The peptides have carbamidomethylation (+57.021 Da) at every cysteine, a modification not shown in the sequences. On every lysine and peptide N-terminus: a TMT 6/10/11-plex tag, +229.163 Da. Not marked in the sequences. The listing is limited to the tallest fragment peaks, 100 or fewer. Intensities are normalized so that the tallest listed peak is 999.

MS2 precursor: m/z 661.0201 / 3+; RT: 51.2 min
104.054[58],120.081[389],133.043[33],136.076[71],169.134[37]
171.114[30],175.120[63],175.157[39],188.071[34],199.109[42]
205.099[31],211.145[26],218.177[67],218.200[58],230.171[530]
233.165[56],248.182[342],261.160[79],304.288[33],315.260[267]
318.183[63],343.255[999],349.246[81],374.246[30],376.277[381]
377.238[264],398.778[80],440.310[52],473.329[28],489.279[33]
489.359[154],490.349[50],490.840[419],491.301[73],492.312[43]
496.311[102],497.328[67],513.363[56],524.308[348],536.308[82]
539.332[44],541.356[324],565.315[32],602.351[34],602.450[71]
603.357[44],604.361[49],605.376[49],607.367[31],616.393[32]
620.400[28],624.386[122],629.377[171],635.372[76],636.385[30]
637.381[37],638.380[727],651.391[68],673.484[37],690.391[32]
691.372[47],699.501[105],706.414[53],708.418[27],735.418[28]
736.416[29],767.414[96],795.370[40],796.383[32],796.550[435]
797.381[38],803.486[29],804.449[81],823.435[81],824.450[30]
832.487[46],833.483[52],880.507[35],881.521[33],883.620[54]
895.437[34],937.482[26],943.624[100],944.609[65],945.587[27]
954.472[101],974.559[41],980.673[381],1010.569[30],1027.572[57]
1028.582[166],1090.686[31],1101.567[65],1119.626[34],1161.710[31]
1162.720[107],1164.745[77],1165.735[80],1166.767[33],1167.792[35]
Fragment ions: [(104.05, "imm. M"), (120.08, "imm. F"), (136.08, "imm. Y"), (230.17, "cleaved tag"), (376.28, "y1"), (491.30, "y2"), (607.37, "b3"), (638.38, "y3"), (690.39, "b4-H2O"), (708.42, "b4"), (767.41, "y4"), (823.44, "b5"), (880.51, "y5"), (954.47, "b6"), (1027.57, "y6"), (1101.57, "b7")]
Possible peptides:
1) TLYTDMFIEFDK: 0.95
Modified residues: only the fixed ones; Chemical formula: C87[13C]8H143N15[15N]2O26S; Error: +3.3 ppm; Share of listed intensity explained: 26%; Backbone bonds with an ion: 9 of 11; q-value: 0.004; Observed mass: 1980.038 Da

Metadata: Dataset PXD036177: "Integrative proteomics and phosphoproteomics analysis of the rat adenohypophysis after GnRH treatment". Species: Rattus norvegicus. Sample conditions: material: adenohypophysis; multiplexed conditions: negative control and GnRH (gonadorelin) treated. Digestion of the proteins employed trypsin. Instrument: Q Exactive HF; fragmentation: HCD.